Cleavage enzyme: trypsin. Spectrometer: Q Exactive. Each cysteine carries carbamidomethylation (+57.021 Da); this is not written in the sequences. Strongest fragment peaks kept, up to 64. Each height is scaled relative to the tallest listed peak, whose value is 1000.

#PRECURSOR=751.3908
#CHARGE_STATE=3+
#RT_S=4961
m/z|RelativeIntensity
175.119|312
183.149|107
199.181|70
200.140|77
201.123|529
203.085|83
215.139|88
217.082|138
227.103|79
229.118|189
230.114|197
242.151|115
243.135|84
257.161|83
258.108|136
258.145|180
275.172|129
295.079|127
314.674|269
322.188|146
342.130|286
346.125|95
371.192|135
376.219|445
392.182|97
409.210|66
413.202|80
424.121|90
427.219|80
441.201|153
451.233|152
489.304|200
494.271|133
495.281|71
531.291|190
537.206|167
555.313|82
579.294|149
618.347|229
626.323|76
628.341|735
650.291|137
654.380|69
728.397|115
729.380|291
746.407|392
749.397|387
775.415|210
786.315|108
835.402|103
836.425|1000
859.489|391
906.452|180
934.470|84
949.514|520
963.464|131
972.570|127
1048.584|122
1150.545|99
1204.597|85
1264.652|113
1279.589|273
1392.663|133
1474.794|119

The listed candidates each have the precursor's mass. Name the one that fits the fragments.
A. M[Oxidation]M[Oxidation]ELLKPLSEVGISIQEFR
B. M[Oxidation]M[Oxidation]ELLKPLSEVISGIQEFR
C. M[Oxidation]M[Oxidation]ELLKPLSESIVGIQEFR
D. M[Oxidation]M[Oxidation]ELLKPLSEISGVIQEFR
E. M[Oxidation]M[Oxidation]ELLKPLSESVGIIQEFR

B. Series b and y, matched ions: 13 for A, 15 for B, 13 for C, 12 for D and 12 for E.

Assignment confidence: 99%
Fragment matches: 175.119 = y1; 258.145 = internal ISG; 295.079 = b2; 322.188 = y2; 371.192 = internal IQE; 424.121 = b3; 427.219 = internal PLSE; 451.233 = y3; 537.206 = b4; 579.294 = y4; 650.291 = b5; 729.380 = y13-NH3++; 749.397 = y6; 836.425 = y7; 949.514 = y8; 1048.584 = y9; 1204.597 = b10; 1264.652 = y11; 1474.794 = y13
Probable second peptide in the scan: AKFFPEDVSEELIQEITQK (3+, m/z 751.05): 200.140 = b2; 275.172 = y2; 376.219 = y3; 489.304 = y4; 618.347 = y5; 746.407 = y6; 835.402 = b7; 859.489 = y7; 934.470 = b8; 972.570 = y8; 1150.545 = b10; 1279.589 = b11; 1392.663 = b12